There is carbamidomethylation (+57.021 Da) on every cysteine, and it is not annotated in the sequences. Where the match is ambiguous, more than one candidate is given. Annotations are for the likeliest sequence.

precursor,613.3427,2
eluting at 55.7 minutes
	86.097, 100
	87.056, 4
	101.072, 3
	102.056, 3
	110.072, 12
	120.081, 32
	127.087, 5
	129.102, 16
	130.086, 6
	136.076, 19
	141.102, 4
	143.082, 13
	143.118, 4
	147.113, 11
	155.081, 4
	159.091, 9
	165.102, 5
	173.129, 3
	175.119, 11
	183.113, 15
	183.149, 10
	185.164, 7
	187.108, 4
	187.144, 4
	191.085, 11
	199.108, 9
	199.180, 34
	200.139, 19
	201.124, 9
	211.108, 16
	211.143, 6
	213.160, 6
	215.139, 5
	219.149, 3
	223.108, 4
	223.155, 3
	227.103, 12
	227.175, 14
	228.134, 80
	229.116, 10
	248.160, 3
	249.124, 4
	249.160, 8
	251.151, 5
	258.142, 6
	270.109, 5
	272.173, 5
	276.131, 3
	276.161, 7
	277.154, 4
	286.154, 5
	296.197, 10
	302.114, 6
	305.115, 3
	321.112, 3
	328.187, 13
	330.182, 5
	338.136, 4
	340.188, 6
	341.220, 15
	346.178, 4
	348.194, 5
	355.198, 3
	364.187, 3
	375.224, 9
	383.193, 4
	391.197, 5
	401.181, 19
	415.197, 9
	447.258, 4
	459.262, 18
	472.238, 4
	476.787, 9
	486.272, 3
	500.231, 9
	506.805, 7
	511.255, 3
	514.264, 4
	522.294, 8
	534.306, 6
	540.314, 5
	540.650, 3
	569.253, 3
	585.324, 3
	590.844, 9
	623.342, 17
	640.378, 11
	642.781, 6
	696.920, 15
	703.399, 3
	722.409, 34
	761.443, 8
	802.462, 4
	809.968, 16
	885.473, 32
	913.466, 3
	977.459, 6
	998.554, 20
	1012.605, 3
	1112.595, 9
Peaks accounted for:
147.113	y(1)+
375.224	y(3)+
522.294	y(4)+
623.342	y(5)+
722.409	y(6)+
885.473	y(7)+
998.554	y(8)+
1112.595	y(9)+
228.134	b(2)+
341.220	b(3)+
129.102	y(1)-H2O+
130.086	y(1)-NH3+
258.142	y(2)-H2O+
211.108	b(2)-NH3+
486.272	b(4)-H2O+
200.139	a(2)+
173.129	VT-CO internal
183.113	VT-H2O internal
201.124	VT internal
249.124	TF internal
249.160	LY-CO internal
277.154	LY internal
330.182	VTF-H2O internal
346.178	YVT-H2O internal
348.194	VTF internal
364.187	YVT internal
391.197	NLY internal
447.258	VTFV internal
511.255	YVTF internal
86.097	imm(L/I)
87.056	imm(N)
102.056	imm(E)
120.081	imm(F)
136.076	imm(Y)
Rank 1: INLYVTFVEK (prob. 0.99)
Modified residues: none
Chemical formula: C59H92N12O16
Precursor error: -3.7 ppm
Share of listed intensity explained: 52%
Observed mass: 1224.671 Da
Order taken from the database: V8-E9

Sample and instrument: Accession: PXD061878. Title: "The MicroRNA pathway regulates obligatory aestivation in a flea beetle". The sample was prepared from Psylliodes chrysocephalus. Experimental condition: material: whole body, adult females (pool of 4). The peptides come from proteins digested with trypsin. Spectra were acquired by HCD fragmentation; the instrument was Q Exactive.